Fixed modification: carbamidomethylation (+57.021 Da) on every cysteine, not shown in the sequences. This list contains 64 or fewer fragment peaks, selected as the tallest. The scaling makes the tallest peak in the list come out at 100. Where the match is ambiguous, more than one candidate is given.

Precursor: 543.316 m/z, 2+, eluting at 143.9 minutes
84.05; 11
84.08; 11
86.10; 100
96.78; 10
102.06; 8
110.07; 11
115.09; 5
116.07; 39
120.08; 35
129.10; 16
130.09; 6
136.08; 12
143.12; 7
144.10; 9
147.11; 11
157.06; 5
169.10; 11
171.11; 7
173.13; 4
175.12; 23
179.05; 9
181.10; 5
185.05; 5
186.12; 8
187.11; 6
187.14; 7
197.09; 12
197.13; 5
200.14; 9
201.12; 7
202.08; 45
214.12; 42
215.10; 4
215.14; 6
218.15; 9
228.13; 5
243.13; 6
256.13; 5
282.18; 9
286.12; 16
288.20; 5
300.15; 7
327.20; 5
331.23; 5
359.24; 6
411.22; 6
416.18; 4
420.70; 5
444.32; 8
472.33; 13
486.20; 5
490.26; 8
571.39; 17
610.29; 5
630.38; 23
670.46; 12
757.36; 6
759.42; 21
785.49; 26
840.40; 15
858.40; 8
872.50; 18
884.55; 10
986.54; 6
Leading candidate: VNLEADLLAK (confidence 50%); VNLEADLIAK (confidence 50%)
These differ only by I and L, which have the same mass.
Observed mass: 1084.617 Da
Fragment assignments, taking the likeliest candidate: Imm-L/I (86.10), b2 (214.12), y6 (630.38), y7 (759.42), y8 (872.50), y1-H2O (129.10), b2-NH3 (197.09), y1 (147.11), Imm-E-H2O (84.05), Imm-K-NH3 (84.08), y2 (218.15), y2-H2O (200.14), Imm-E (102.06), y4 (444.32), a2 (186.12), y2-NH3 (201.12), int ADL (300.15), y9 (986.54), y1-NH3 (130.09), y3 (331.23), b3 (327.20)

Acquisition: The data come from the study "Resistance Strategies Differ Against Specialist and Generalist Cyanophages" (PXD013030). The sample: organism: Synechococcus; treatment: cyanophage infection. Digestion protease: trypsin. The measurements used Q Exactive as the mass spectrometer and HCD for fragmentation.